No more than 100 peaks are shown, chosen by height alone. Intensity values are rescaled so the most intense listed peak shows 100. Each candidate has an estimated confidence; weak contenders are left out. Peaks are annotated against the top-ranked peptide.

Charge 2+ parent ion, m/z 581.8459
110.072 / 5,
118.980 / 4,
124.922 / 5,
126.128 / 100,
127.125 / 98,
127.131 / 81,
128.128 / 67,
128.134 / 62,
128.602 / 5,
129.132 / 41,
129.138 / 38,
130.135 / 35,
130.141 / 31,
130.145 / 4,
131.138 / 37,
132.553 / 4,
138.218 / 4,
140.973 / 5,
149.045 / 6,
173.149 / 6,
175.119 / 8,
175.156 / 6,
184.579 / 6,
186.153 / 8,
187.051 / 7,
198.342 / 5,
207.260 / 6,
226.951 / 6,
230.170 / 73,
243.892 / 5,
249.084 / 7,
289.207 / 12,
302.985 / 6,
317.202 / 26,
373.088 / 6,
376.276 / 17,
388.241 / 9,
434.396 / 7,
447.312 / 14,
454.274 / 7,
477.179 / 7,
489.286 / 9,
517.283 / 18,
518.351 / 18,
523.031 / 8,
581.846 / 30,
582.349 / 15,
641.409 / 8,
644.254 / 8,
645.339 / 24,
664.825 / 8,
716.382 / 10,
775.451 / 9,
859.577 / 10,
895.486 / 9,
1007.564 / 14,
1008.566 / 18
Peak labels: tag reporter (126.128), tag reporter (127.125), tag reporter (127.131), tag reporter (128.128), tag reporter (128.134), tag reporter (129.132), tag reporter (129.138), tag reporter (130.135), tag reporter (130.141), tag reporter (130.145), tag reporter (131.138), cleaved tag (230.170), a1 (289.207), b1 (317.202), y1 (376.276), b2 (388.241), y2 (447.312), a3 (489.286), b3 (517.283), y3 (518.351), parent^2+ (581.846), parent^2+ isotope (582.349), b4 (645.339), b5 (716.382), y5 (775.451)
Rank 1: [TMT6plex]-SAEQAAK[TMT6plex] (confidence 99%)
Modifications: a TMT 6/10/11-plex tag on the N-terminus and a TMT 6/10/11-plex tag on K7
Formula: C44[13C]8H89N11[15N]2O16
Calculated mass: 1161.6759 Da
Cleavages seen: 6 of 6
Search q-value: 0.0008
Stretches of unproven order: none

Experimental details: The sample material stems from Lathyrus oleraceus subsp. oleraceus. Sample conditions: material: seed protein isolate. Proteins were digested with trypsin. Run on Q Exactive, fragmented with HCD.